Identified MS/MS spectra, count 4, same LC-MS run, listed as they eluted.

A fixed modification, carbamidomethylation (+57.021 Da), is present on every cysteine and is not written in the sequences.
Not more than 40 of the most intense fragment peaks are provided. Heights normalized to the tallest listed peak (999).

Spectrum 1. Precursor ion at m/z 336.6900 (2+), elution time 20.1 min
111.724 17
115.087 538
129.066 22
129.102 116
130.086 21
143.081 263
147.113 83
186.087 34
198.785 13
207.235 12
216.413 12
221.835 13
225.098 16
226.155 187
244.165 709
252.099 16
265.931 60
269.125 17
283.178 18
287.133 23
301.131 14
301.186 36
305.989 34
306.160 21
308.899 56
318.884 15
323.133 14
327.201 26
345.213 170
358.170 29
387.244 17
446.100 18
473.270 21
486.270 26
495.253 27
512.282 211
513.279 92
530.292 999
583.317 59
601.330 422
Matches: {"AAGQTPK": 0.90}
Chemical formula: C28H49N9O10 | Matched intensity: 88%
Identified fragments: a2 (115.09); int. AG (129.07); y1-H2O (129.10); y1-NH3 (130.09); b2 (143.08); y1 (147.11); int. GQ (186.09); y2-H2O (226.16); y2 (244.17); int. GQT-H2O (269.13); int. GQT (287.13); y3-H2O (327.20); y3 (345.21); int. AGQT (358.17); y4 (473.27); y5-H2O (512.28); y5 (530.29); y6-H2O (583.32); y6 (601.33)

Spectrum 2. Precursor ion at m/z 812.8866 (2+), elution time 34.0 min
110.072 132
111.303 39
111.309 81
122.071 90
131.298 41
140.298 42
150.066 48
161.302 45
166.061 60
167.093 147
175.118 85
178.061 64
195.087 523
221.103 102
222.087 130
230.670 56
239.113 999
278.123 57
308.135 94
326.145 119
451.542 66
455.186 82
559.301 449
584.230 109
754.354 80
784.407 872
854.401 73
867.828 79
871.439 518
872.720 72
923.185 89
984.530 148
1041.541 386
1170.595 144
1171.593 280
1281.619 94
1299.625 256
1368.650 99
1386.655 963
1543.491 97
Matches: {"THSEEGLSPQPTWR": 0.99}
Chemical formula: C70H105N21O24 | Matched intensity: 71%
Identified fragments: imm H (110.07); y1 (175.12); b2-H2O (221.10); b2 (239.11); b3-H2O (308.14); b3 (326.15); b4 (455.19); y4 (559.30); b5 (584.23); y6 (784.41); y7 (871.44); y8 (984.53); y9 (1041.54); y10 (1170.60); y11-H2O (1281.62); y11 (1299.63); y12-H2O (1368.65); y12 (1386.66)

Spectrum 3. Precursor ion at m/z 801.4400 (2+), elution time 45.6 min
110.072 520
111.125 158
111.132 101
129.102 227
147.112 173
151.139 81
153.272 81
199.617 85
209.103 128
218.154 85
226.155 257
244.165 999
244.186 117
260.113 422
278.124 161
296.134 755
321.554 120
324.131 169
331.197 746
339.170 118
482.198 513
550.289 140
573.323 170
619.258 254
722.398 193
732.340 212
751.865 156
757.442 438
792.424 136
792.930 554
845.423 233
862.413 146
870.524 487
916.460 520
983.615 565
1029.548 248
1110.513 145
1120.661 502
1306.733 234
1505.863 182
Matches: {"ASHADHLLALLESPK": 0.90}
Chemical formula: C71H116N20O22 | Matched intensity: 77%
Identified fragments: imm H (110.07); y1-H2O (129.10); y1 (147.11); int. HA (209.10); y2-H2O (226.16); y2 (244.17); b3-H2O (278.12); b3 (296.13); int. HAD (324.13); y3 (331.20); b5 (482.20); y5 (573.32); b6 (619.26); y13^2 (722.40); b7 (732.34); y7 (757.44); prec-H2O^2 (792.42); b8 (845.42); y8 (870.52); b9 (916.46); y9 (983.62); b10 (1029.55); y10 (1120.66); y12 (1306.73)

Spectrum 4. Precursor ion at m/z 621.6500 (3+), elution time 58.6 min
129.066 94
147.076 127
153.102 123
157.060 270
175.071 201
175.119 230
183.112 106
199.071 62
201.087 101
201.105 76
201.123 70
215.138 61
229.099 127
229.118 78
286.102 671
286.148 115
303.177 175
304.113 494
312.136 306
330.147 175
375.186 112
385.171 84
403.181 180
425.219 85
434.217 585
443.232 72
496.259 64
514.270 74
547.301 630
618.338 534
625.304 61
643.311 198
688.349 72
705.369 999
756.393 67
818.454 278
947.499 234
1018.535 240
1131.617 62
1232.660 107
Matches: {"SSEVPMTLAELSALMQR": 0.99}
Chemical formula: C78H135N21O27S2 | Matched intensity: 93%
Identified fragments: a2 (147.08); b2-H2O (157.06); b2 (175.07); y1 (175.12); int. LS-H2O (183.11); int. AE (201.09); int. PM-CO (201.11); int. LS (201.12); int. TL (215.14); int. PM (229.10); int. EV (229.12); b3-H2O (286.10); y2-NH3 (286.15); y2 (303.18); b3 (304.11); int. PMT-H2O (312.14); int. PMT (330.15); a4 (375.19); b4-H2O (385.17); b4 (403.18); y3 (434.22); int. PMTL (443.23); int. PMTLA (514.27); y4 (547.30); y5 (618.34); int. PMTLAE (643.31); y6-NH3 (688.35); y6 (705.37); y7 (818.45); y8 (947.50); y9 (1018.54); y10 (1131.62); y11 (1232.66)

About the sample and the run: The sample was sourced from Homo sapiens. Ion dissociation was performed by HCD.